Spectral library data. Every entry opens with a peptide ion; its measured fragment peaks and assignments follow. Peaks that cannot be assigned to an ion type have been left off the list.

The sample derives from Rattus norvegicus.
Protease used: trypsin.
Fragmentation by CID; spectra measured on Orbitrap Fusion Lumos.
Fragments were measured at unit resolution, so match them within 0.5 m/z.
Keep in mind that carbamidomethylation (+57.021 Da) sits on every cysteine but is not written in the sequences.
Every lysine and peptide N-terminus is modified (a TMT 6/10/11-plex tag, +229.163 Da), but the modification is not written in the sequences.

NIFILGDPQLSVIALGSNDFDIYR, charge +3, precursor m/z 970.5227
#1 [856.22, 100] = b14²⁺
#2 [1086.53, 70] = y9
#3 [755.17, 58] = b12-H2O²⁺
#4 [912.80, 44] = b15²⁺
#5 [820.58, 42] = b13²⁺
#6 [941.27, 31] = b16²⁺
#7 [1029.42, 28] = y8
#8 [942.46, 22] = y7
#9 [1087.53, 21] = y9+i
#10 [1002.51, 20] = b7
#11 [1287.08, 19] = b22²⁺
#12 [671.04, 16] = b10²⁺
#13 [830.56, 14] = b5
#14 [1069.55, 13] = y9-NH3
#15 [1368.15, 13] = b23²⁺
#16 [1199.61, 11] = y10
#17 [1068.50, 10] = y9-H2O
#18 [338.20, 9] = y2
#19 [1030.54, 9] = y8+i
#20 [943.60, 9] = y7+i
#21 [717.43, 9] = b4
#22 [1003.57, 8] = b7+i
#23 [566.26, 8] = y4
#24 [1824.13, 8] = b15
#25 [451.34, 8] = y3
#26 [887.55, 7] = b6
#27 [1340.84, 7] = b10
#28 [828.42, 7] = y6
#29 [1640.04, 7] = b13
#30 [1270.54, 7] = y11
#31 [714.43, 7] = b11²⁺
#32 [763.92, 7] = b12²⁺
Posterior probability: 99%